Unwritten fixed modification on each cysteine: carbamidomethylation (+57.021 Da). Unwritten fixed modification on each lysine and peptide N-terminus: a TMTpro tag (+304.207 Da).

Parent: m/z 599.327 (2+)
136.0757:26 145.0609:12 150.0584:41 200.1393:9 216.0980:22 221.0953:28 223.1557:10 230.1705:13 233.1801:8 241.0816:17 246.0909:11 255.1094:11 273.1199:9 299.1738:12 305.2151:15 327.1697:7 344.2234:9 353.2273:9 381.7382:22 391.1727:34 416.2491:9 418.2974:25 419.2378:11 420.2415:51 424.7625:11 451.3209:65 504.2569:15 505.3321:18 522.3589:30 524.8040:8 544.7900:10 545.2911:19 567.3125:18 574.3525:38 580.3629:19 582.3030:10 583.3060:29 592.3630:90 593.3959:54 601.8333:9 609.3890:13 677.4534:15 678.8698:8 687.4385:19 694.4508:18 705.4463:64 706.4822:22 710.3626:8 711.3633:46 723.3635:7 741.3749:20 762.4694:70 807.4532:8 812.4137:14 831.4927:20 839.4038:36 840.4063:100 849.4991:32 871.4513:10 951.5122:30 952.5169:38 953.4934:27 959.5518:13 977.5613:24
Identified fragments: y1 (150.06); y2 (221.10); b1 (418.30); b2 (505.33); b3 (592.36); b4 (705.45); b5 (762.47); b6 (849.50); b7 (977.56); b3-H2O (574.35); b4-H2O (687.44); b6-H2O (831.49); b7-H2O (959.55); a4 (677.45); int. GSQ-H2O (255.11); int. GSQ (273.12); cleaved tag (305.22)
Likeliest peptide: ISSLGSQAM
Probability: 99%
Mods: only the fixed ones
Formula: C44[13C]7H89N11[15N]2O17S
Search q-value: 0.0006
Source protein: Breakpoint cluster region protein (Bcr, Q6PAJ1)
Protein positions: 201-209
Organism: Mus musculus
Neutral mass: 1196.639 Da
Specificity: one end was not made by the enzyme
Order not shown by the fragments: none

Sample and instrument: Source species: Mus musculus. Recorded for this sample: extract: streptavidin-enriched biotinylated proteins; fraction: fraction 6. The proteins had been digested by trypsin. Fragmentation = HCD.